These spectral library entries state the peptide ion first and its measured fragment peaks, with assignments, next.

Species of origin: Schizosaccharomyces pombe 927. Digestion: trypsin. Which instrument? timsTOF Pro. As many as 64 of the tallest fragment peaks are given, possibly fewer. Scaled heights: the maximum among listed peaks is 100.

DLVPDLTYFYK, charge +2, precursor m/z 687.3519
201.124(12) a2,
229.114(5) b2,
297.161(4),
300.085(5),
310.174(6) y2,
311.195(4),
312.149(5),
321.164(4),
324.112(5),
328.191(3) b3,
357.102(9),
377.719(6),
378.198(4) int. LTY,
388.185(3),
395.168(5),
399.225(4),
401.227(5),
406.204(6),
413.189(3),
414.285(6),
418.227(4),
427.221(6),
444.219(3),
520.295(4),
533.125(4),
541.182(3),
553.263(3),
554.261(6),
557.268(7),
559.797(3),
562.287(8),
562.323(5),
576.261(4),
577.280(4),
590.282(9) int. PDLTY,
593.229(4),
596.332(4),
620.299(13) y4,
621.322(4) y10-NH3^2,
639.404(3),
645.256(3),
655.364(4),
656.390(8),
678.313(5),
678.833(4) p-NH3^2,
681.393(4),
689.346(3),
716.339(5),
719.341(10),
721.346(26) y5,
721.376(3),
738.352(3),
771.469(4),
816.496(4),
834.444(7) y6,
852.460(3),
878.397(3),
936.108(4),
949.463(8) y7,
949.488(7),
978.005(3),
1033.473(8),
1046.418(5),
1046.522(100) y8
Conf.: confident, 99%

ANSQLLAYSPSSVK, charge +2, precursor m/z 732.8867
254.147(10),
273.118(6) b3,
288.153(8),
290.148(11),
312.154(7),
316.165(8),
329.181(7) int. SQL,
330.179(7),
348.186(10),
349.149(9),
358.137(8),
366.139(6),
401.179(14) b4,
401.240(8),
402.145(9),
408.187(7),
415.276(6),
418.172(13),
440.215(13),
488.235(8),
489.244(10),
496.258(18) b5-H2O,
497.238(22) b5-NH3,
514.265(36) b5,
517.234(15),
517.299(55) y5,
536.253(9),
557.322(6),
584.297(7),
593.269(29),
593.286(13),
600.313(13),
604.329(70) y6,
627.352(7) b6,
643.338(16),
643.361(11),
650.359(13),
653.350(14),
659.336(7),
680.354(7),
698.401(7),
706.357(21),
715.354(9),
723.371(9),
724.850(7),
730.375(10),
761.352(8),
767.391(68) y7,
789.412(7),
817.405(28),
838.430(100) y8,
866.385(22),
873.426(9),
874.435(11),
883.391(6),
930.488(15),
931.488(15),
937.424(31),
951.513(78) y9,
1064.597(33) y10,
1066.462(20),
1117.575(7),
1461.756(7),
1464.824(11)
Conf.: confident, 99%

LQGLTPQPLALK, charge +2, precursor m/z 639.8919
226.118(7) int. PQ,
282.178(10),
283.972(4),
299.171(11) b3,
309.155(5),
331.230(4) y3,
343.194(3),
353.304(3),
364.197(4),
367.270(3),
374.879(4),
382.209(4),
383.195(8),
384.256(5),
419.220(3),
433.237(5),
437.260(3),
438.197(5),
441.270(3),
445.179(4),
453.274(4),
462.256(3),
468.278(5),
478.260(4),
479.304(3),
485.313(6),
493.256(3),
497.739(3),
498.282(3),
507.288(12) int. PQPLA,
512.254(3),
537.304(3),
538.233(3),
541.372(58) y5,
542.425(3),
565.333(13),
567.254(5),
574.845(15) y11-NH3^2,
608.310(3),
610.353(3) b6,
620.373(8) int. PQPLAL,
622.380(5),
626.309(4),
651.421(5),
652.402(9) y6-NH3,
664.228(4),
707.420(3),
721.420(10),
721.442(6),
727.443(3),
749.457(4) y7-NH3,
766.483(100) y7,
778.445(6),
779.435(6),
816.447(3),
851.401(5),
853.488(3),
867.527(33) y8,
950.567(3),
980.622(4) y9,
1002.622(3),
1037.633(58) y10,
1149.670(3),
1165.700(5) y11
Conf.: confident, 99%

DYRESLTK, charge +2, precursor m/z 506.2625
248.162(8) y2,
273.136(11),
302.132(14),
304.134(6),
308.168(9),
341.193(6),
344.193(6),
347.210(6),
358.136(6),
368.225(8),
381.192(6),
405.226(8),
435.194(16) b3,
453.253(7),
454.273(11),
484.767(6),
488.283(7),
498.214(8),
517.279(10),
518.634(6),
536.246(9),
549.353(9),
565.258(6),
567.376(8),
569.314(10),
576.261(8),
577.314(7) y5,
607.292(8),
621.340(6),
623.282(20),
633.261(7) b5-H2O,
634.311(6),
651.271(44) b5,
652.298(12),
652.330(7),
678.395(16),
686.322(11),
694.384(7),
695.414(16),
704.315(6),
711.412(100),
722.384(18),
733.336(6),
736.363(51) a6,
750.336(7),
764.355(28) b6,
765.373(7),
766.342(10),
766.455(27),
785.329(14),
822.386(12),
837.377(7),
837.420(32),
837.487(16),
847.393(18) b7-H2O,
865.411(18) b7,
866.391(9),
874.476(11),
875.477(13),
882.423(7),
896.483(17) y7,
898.405(9),
901.368(9),
993.500(19)
Conf.: confident, 98%